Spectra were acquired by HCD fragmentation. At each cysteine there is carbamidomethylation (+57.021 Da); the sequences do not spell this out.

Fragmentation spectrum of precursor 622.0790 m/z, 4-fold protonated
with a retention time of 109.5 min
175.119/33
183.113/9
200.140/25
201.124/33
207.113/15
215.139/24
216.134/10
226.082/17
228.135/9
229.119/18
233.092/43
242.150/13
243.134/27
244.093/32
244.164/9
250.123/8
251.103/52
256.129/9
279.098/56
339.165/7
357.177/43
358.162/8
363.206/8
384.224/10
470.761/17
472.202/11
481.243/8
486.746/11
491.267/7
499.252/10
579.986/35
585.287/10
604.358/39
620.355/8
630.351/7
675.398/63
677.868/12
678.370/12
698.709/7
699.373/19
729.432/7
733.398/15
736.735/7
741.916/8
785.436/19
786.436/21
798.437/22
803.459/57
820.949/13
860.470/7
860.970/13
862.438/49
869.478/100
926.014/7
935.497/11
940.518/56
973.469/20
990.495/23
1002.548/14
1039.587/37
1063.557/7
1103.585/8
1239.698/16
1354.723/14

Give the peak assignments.
175.119  y1
604.358  y5
675.398  y6
803.459  y7
940.518  y8
470.761  y8++
1039.587  y9
1239.698  y11
620.355  y11++
1354.723  y12
677.868  y12++
741.916  y13++
785.436  y14++
820.949  y15++
869.478  y16++
579.986  y16+++
926.014  y17++
698.709  y19+++
279.098  b2
200.140  y3-NH3++
786.436  y7-NH3
733.398  y13-NH3++
860.470  y16-H2O++
860.970  y16-NH3++
251.103  a2
183.113  internal SI-H2O
201.124  internal SI
215.139  internal LE-CO
216.134  internal SK
226.082  internal EN-H2O
228.135  internal NL
229.119  internal DL
243.134  internal LE
244.093  internal EN
256.129  internal PAS
339.165  internal LEN-H2O
357.177  internal LEN
358.162  internal DLE
384.224  internal PASK
472.202  internal DLEN
499.252  internal PASKD
678.370  y12++ isotope

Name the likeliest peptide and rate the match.
1. YDLENLPASKDSIVHQAGMLKR, 99%

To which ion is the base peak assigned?
m/z 869.478: y16++, the last 16 residues (PASKDSIVHQAGMLKR), charge 2+.

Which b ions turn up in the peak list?
b2.

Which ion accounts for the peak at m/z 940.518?
At m/z 940.518 the ion is y8, which denotes the last 8 residues (HQAGMLKR), charge 1+.

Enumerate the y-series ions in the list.
y1, y5, y6, y7, y8, y9, y11, y12, y13, y14, y15, y16, y17 and y19.